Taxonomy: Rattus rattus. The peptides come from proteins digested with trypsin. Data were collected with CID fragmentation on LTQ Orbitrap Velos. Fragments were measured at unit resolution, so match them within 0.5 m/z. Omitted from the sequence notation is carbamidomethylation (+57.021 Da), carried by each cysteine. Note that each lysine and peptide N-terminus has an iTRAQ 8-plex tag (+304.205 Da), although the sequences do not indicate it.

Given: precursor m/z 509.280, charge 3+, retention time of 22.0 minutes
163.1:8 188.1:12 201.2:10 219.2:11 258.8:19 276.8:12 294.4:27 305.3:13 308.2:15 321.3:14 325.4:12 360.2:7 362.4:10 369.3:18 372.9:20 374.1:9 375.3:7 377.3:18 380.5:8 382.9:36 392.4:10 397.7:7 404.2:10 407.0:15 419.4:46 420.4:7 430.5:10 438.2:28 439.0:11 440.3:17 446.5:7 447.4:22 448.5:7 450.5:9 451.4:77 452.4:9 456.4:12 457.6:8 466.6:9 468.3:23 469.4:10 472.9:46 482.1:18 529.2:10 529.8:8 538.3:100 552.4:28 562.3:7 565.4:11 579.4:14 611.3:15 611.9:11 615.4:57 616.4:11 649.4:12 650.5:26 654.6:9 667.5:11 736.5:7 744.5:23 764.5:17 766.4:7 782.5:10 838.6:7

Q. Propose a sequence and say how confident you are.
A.
1. GGPVEDDTK | 0.99

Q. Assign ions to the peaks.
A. 538.3 (b8++); 451.4 (y1); 615.4 (b4); 419.4 (b2); 382.9 (y4-H2O++); 552.4 (y2); 744.5 (b5); 372.9 (b5++); 308.2 (b4++); 276.8 (y2++); 649.4 (y3-H2O); 456.4 (y5++); 616.4 (b4 M+1); 667.5 (y3); 362.4 (b1); 782.5 (y4); 430.5 (b6++); 452.4 (y1 M+1); 420.4 (b2 M+1)

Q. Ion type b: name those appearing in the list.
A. b1, b2, b4, b5, b6 and b8.